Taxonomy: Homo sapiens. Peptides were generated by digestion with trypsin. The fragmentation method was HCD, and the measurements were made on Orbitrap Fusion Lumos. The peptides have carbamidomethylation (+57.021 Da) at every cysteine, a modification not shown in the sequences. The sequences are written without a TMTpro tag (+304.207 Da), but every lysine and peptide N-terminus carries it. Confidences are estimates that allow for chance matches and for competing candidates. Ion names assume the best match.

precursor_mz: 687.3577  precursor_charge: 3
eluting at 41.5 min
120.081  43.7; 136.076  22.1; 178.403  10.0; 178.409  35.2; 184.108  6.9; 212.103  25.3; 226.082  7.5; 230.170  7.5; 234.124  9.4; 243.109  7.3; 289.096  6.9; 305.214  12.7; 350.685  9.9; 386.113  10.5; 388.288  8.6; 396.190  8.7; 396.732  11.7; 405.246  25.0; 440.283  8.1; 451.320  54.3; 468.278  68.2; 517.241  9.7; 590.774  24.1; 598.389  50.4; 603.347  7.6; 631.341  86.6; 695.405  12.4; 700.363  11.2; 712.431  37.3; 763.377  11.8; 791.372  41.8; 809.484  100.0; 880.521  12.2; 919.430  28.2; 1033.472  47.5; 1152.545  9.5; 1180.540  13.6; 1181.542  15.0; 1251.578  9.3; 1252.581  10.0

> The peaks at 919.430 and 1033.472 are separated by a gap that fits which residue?
Gap 114.042: asparagine (N), residue mass 114.043.

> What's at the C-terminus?
K = lysine.

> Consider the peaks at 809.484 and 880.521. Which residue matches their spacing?
Gap 71.037: alanine (A), residue mass 71.037.

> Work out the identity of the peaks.
451.320 is y1, 598.389 is y2, 712.431 is y3, 809.484 is y4, 405.246 is y4(2+), 880.521 is y5, 468.278 is b1, 631.341 is b2, 791.372 is b3, 919.430 is b4, 1033.472 is b5, 1180.540 is b6, 1251.578 is b7, 695.405 is y3-17, 396.732 is y4-17(2+), 440.283 is a1, 603.347 is a2, 763.377 is a3, 1152.545 is a6, 184.108 is internal-PN-28, 212.103 is internal-PN, 243.109 is internal-QN, 289.096 is internal-CQ, 120.081 is immonium F, 136.076 is immonium Y, 305.214 is whole tag, 1181.542 is b6+i, 1252.581 is b7+i

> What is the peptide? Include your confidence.
YYCQNFAPNFK
ID confidence: near certain, 99%
Close rivals: -

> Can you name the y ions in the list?
y1, y2, y3, y4 and y5.

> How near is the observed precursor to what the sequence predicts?
A theoretical m/z of 687.3567 puts the error at +1.5 ppm.

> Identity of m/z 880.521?
The ion y5 accounts for m/z 880.521: the last 5 residues (APNFK), charge 1+.